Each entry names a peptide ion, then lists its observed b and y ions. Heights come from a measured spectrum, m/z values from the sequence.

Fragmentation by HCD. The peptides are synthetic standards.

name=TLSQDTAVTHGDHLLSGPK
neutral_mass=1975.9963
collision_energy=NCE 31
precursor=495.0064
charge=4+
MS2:
(147.113, 5) = y1,
(215.139, 39) = b2,
(244.166, 11) = y2,
(301.187, 14) = y3,
(354.189, 2) = y10³⁺,
(376.227, 6) = y7²⁺,
(387.872, 2) = y11³⁺,
(388.219, 25) = y4,
(444.574, 5) = y13³⁺,
(462.251, 10) = y9²⁺,
(478.256, 2) = y14³⁺,
(501.303, 22) = y5,
(530.780, 49) = y10²⁺,
(545.257, 2) = b5,
(581.304, 59) = y11²⁺,
(614.387, 11) = y6,
(630.838, 35) = y12²⁺,
(666.357, 42) = y13²⁺,
(682.315, 6) = b13²⁺,
(716.881, 41) = y14²⁺,
(751.446, 12) = y7,
(774.394, 100) = y15²⁺,
(866.473, 5) = y8,
(881.940, 3) = y17²⁺,
(923.495, 41) = y9,
(1060.553, 16) = y10,
(1161.601, 21) = y11

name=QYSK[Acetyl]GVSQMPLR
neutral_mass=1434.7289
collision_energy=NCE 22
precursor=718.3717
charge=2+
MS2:
(175.119, 8) = y1,
(288.203, 1) = y2,
(292.129, 19) = b2,
(379.161, 8) = b3,
(385.256, 65) = y3,
(516.296, 29) = y4,
(529.295, 16) = y9²⁺,
(549.267, 8) = b4,
(572.811, 26) = y10²⁺,
(606.288, 3) = b5,
(644.355, 16) = y5,
(654.342, 6) = y11²⁺,
(705.357, 13) = b6,
(731.387, 100) = y6,
(792.389, 3) = b7,
(830.455, 13) = y7,
(887.477, 70) = y8,
(920.447, 5) = b8,
(1051.488, 13) = b9,
(1057.582, 12) = y9,
(1144.614, 40) = y10,
(1261.625, 2) = b11

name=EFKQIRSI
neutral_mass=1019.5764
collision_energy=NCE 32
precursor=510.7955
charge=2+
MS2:
(132.102, 5) = y1,
(219.134, 4) = y2,
(277.118, 3) = b2,
(372.740, 26) = y6²⁺,
(375.235, 28) = y3,
(401.732, 3) = b6²⁺,
(445.248, 24) = b7²⁺,
(446.274, 15) = y7²⁺,
(488.319, 53) = y4,
(533.272, 3) = b4,
(616.378, 100) = y5,
(744.473, 46) = y6,
(889.489, 3) = b7,
(891.541, 2) = y7

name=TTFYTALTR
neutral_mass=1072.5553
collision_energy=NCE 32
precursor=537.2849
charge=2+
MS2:
(203.103, 26) = b2,
(276.167, 5) = y2,
(350.171, 3) = b3,
(389.251, 8) = y3,
(460.288, 21) = y4,
(561.336, 71) = y5,
(724.399, 86) = y6,
(871.467, 100) = y7,
(972.515, 4) = y8

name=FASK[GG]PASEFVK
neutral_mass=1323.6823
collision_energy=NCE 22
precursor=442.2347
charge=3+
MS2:
(147.113, 9) = y1,
(219.113, 36) = b2,
(246.181, 3) = y2,
(274.645, 24) = b4²⁺,
(305.166, 6) = y5²⁺,
(306.145, 4) = b3,
(323.171, 7) = b5²⁺,
(358.690, 9) = b6²⁺,
(389.211, 54) = y7²⁺,
(393.250, 8) = y3,
(510.280, 11) = y8²⁺,
(522.292, 12) = y4,
(548.283, 19) = b4,
(553.796, 66) = y9²⁺,
(589.314, 33) = y10²⁺,
(609.324, 59) = y5,
(680.361, 30) = y6,
(716.373, 3) = b6,
(777.414, 100) = y7,
(932.447, 1) = b8,
(1079.516, 2) = b9

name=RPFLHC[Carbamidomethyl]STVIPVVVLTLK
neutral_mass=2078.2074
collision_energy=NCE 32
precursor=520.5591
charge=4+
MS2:
(147.113, 7) = y1,
(260.197, 8) = y2,
(287.202, 2) = y5²⁺,
(326.190, 2) = b5²⁺,
(336.736, 2) = y6²⁺,
(361.245, 17) = y3,
(406.205, 13) = b6²⁺,
(434.797, 48) = y8²⁺,
(436.901, 1) = b11³⁺,
(449.721, 15) = b7²⁺,
(474.329, 28) = y4,
(500.245, 64) = b8²⁺,
(514.314, 2) = b4,
(549.779, 100) = b9²⁺,
(573.397, 42) = y5,
(591.397, 6) = y11²⁺,
(606.321, 73) = b10²⁺,
(651.373, 9) = b5,
(654.848, 9) = b11²⁺,
(672.465, 72) = y6,
(704.382, 6) = b12²⁺,
(753.916, 1) = b13²⁺,
(771.534, 17) = y7,
(811.403, 2) = b6,
(868.587, 37) = y8,
(999.483, 3) = b8,
(1098.551, 7) = b9,
(1211.635, 5) = b10